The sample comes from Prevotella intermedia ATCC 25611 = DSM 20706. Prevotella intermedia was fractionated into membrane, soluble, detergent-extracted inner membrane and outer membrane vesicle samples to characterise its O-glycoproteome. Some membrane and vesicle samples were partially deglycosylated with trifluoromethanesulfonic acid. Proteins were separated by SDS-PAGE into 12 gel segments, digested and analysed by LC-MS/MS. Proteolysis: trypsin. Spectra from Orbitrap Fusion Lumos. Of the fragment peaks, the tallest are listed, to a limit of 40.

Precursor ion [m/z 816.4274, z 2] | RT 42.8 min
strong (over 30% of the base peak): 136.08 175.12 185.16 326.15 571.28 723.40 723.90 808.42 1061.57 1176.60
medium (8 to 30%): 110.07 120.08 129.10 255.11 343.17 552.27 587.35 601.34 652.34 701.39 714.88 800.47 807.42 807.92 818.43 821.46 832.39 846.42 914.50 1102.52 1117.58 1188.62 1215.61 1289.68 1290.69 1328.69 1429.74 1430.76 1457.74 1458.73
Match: ADRIDFNVNGILER
Estimated probability: 0.99
Not ruled out: none close
Precursor error: -1.5 ppm | Share of listed intensity explained: 76% | Measured neutral mass: 1630.840 Da | Residues the ladder does not order: A1-D2
Ion assignments:
  120.08 Imm-F
  175.12 y1
  326.15 b3-NH3
  343.17 b3
  571.28 b5
  587.35 y5
  701.39 y6
  714.88 y12-NH3++
  723.40 y12++
  723.90 y12++ 13C
  800.47 y7
  807.42 prec-H2O++
  807.92 prec-NH3++
  808.42 prec-NH3++ 13C
  832.39 b7
  914.50 y8
  1061.57 y9
  1102.52 b10
  1176.60 y10
  1215.61 b11
  1289.68 y11
  1290.69 y11 13C
  1328.69 b12
  1429.74 a13
  1430.76 a13 13C
  1457.74 b13
  1458.73 b13 13C